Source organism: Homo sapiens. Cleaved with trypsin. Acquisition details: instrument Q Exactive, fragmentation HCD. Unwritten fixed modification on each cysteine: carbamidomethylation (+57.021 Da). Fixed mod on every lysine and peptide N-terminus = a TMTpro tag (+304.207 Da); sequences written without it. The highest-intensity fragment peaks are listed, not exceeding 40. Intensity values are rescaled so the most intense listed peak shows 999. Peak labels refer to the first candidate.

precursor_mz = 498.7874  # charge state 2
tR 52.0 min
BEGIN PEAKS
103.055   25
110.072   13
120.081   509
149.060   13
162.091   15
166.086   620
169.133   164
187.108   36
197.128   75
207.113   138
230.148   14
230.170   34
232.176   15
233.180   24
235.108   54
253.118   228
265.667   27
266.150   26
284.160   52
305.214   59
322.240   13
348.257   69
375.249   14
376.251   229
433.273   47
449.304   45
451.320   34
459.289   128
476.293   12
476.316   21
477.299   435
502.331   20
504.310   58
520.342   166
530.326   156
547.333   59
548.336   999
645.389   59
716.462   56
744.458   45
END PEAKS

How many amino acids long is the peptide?
It has 7 residues.

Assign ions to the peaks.
| m/z | ion |
|---|---|
| 120.081 | imm(F) |
| 166.086 | y1 |
| 169.133 | int(PV-28) |
| 187.108 | int(VS) |
| 197.128 | int(PV) |
| 235.108 | y2-18 |
| 253.118 | y2 |
| 266.150 | int(PVS-18) |
| 284.160 | int(PVS) |
| 305.214 | intact tag |
| 348.257 | a1 |
| 376.251 | b1 |
| 449.304 | a2 |
| 459.289 | b2-18 |
| 477.299 | b2 |
| 520.342 | a3 |
| 530.326 | b3-18 |
| 548.336 | b3 |
| 645.389 | b4 |
| 716.462 | a5 |
| 744.458 | b5 |

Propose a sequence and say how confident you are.
ATAPVSF
Estimated probability: 0.99

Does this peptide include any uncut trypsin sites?
It has none.